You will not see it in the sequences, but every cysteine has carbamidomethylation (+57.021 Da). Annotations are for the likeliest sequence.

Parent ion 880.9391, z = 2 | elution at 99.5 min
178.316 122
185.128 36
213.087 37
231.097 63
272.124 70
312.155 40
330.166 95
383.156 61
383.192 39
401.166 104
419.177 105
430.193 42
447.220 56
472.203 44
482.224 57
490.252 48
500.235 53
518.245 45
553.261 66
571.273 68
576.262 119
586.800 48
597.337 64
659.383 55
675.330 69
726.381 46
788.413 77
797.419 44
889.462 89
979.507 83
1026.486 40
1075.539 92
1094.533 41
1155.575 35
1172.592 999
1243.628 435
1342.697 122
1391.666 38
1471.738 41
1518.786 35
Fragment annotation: 447.220 y4, 576.262 y5, 675.330 y6, 788.413 y7, 889.462 y8, 1075.539 y9, 1172.592 y10, 586.800 y10^2, 1243.628 y11, 1342.697 y12, 1471.738 y13, 419.177 b4, 518.245 b5, 430.193 y4-17, 1155.575 y10-17, 272.124 b3-18, 401.166 b4-18, 500.235 b5-18, 571.273 b6-18, 490.252 a5, 213.087 internal TE-18, 231.097 internal TE, 312.155 internal TEV-18, 330.166 internal TEV, 597.337 internal PWTLV, 726.381 internal PWTLVE
Rank 1: TSTEVAPWTLVEANDK
Estimated confidence: 0.99
Mods: none | Chemical formula: C77H121N19O28 | Calculated monoisotopic mass: 1759.8628 Da | Mass error: +0.5 ppm | Intensity explained: 80% | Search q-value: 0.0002 | Precursor neutral mass: 1759.864 Da | Stretches of unproven order: T1-T3, A13-K16

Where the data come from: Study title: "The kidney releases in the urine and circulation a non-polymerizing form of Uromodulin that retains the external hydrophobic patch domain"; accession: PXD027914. Sample details: organism: Homo sapiens; method: Orbitrap Fusion Lumos, trypsin digest, EThcD. The digesting enzyme was trypsin. These are HCD spectra.